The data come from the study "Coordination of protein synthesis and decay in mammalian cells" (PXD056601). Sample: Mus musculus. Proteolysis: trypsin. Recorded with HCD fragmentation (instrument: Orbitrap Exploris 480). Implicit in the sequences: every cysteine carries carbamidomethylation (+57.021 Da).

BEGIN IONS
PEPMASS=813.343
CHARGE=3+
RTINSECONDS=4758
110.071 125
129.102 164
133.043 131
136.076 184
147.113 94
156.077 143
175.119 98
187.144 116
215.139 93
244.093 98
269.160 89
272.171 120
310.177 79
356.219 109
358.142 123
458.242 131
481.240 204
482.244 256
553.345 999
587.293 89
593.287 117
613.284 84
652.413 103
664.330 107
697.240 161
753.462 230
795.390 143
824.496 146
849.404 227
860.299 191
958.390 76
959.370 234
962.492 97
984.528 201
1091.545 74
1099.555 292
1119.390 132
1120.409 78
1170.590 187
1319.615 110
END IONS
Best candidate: HEDGEEYVCPMELGQASGSSQK
Estimated probability: 0.90
PTMs: only the fixed ones | Calculated monoisotopic mass: 2437.0162 Da | Backbone bonds with an ion: 10 of 21 | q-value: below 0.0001 | Source protein: Liprin-beta-1 (Ppfibp1, Q8C8U0) | Position in protein: 877-898 | Protein's organism: Mus musculus | Residues whose order the peaks leave open: H1-E6, P10-M11, G14-Q15, S17-Q21
Fragment assignments: 110.071 is H immonium, 129.102 is y1-H2O, 133.043 is C(cam) immonium, 136.076 is Y immonium, 147.113 is y1, 358.142 is int. PME, 593.287 is y6, 664.330 is y7, 697.240 is b6, 849.404 is y9, 860.299 is b7, 958.390 is b17-NH3^2+, 959.370 is b8, 962.492 is y10, 1091.545 is y11, 1119.390 is b9, 1319.615 is y13